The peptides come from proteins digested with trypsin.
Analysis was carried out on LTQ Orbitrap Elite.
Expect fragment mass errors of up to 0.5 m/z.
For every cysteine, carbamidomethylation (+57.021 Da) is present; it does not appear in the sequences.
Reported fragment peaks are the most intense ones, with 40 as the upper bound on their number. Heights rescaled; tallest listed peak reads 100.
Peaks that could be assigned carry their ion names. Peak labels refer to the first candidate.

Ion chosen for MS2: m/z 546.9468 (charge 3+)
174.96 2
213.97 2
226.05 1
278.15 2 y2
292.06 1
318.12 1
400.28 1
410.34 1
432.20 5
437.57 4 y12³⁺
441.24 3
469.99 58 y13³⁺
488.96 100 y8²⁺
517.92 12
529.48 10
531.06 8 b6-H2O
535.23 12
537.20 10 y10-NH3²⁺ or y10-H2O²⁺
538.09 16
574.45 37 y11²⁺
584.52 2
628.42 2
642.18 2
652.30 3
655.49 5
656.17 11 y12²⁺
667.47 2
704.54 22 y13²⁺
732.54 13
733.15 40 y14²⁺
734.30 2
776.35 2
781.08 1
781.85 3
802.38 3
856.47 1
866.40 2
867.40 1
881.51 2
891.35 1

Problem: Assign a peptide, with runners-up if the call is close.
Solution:
#1 SSGPYGGGGQYFAK[Label:2H(4)]PR[Label:13C(6)]: 99%